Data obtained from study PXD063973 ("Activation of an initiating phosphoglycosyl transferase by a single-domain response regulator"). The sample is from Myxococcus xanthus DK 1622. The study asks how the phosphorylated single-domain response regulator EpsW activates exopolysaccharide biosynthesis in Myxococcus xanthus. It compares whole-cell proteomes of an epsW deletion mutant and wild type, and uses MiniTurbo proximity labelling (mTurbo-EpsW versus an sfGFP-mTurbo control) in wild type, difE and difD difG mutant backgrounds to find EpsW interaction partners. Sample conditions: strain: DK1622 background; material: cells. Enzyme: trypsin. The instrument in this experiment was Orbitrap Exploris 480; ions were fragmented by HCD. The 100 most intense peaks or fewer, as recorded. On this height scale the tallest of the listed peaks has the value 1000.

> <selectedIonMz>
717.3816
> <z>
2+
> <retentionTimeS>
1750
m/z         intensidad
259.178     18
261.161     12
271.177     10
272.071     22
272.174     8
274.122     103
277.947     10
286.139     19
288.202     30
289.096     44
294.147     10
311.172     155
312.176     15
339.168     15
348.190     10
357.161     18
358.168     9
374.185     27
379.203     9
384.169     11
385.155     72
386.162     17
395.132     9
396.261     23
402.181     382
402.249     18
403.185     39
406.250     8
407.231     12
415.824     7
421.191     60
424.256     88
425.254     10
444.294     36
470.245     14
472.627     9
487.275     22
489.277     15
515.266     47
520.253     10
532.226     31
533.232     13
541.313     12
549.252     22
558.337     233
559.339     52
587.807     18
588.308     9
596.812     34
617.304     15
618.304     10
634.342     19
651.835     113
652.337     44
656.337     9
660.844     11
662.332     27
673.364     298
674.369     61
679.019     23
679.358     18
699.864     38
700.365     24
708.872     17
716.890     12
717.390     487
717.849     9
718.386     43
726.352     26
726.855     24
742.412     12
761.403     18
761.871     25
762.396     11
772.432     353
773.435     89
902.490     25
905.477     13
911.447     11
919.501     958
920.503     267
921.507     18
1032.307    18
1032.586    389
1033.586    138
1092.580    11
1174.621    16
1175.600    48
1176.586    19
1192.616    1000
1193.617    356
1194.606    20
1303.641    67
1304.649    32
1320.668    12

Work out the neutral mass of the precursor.
1432.749 Da, calculated as (m/z − 1.00728) × 2.

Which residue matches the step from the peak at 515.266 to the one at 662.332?
The gap comes to 147.066. The residue that fits is phenylalanine (F), residue mass 147.068.

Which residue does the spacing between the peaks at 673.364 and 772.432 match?
Gap: 99.068 | Match: valine (V) | Residue mass: 99.068

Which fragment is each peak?
261.161 = internal IF; 271.177 = y2-NH3+; 274.122 = internal C[Carbamidomethyl]I; 288.202 = y2+; 289.096 = internal QC[Carbamidomethyl]; 374.185 = a3+; 384.169 = b3-H2O+; 385.155 = b3-NH3+; 386.162 = b3-NH3+ isotope; 402.181 = b3+; 403.185 = b3+ isotope; 421.191 = internal C[Carbamidomethyl]IF; 444.294 = y4+; 515.266 = b4+; 541.313 = y5-NH3+; 549.252 = internal QC[Carbamidomethyl]IF; 558.337 = y5+; 559.339 = y5+ isotope; 587.807 = y10-H2O++; 588.308 = y10-H2O++ isotope; 596.812 = y10++; 634.342 = a5+; 651.835 = y11-H2O++; 652.337 = y11-H2O++ isotope; 656.337 = y6-NH3+; 660.844 = y11++; 662.332 = b5+; 673.364 = y6+; 674.369 = y6+ isotope; 708.872 = precursor-NH3++; 761.403 = b6+; 772.432 = y7+; 773.435 = y7+ isotope; 919.501 = y8+; 920.503 = y8+ isotope; 921.507 = y8+ 2nd isotope; 1032.586 = y9+; 1033.586 = y9+ isotope; 1175.600 = y10-NH3+; 1192.616 = y10+; 1193.617 = y10+ isotope; 1303.641 = y11-NH3+; 1304.649 = y11-NH3+ isotope; 1320.668 = y11+

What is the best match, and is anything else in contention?
LQC[Carbamidomethyl]IFVDNGVLR [0.99]

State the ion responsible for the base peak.
You are looking at y10+ at m/z 1192.616, which corresponds to the last 10 residues (CIFVDNGVLR), charge 1+.

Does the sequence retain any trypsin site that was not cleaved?
No missed sites.

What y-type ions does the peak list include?
y2, y4, y5, y6, y7, y8, y9, y10 and y11.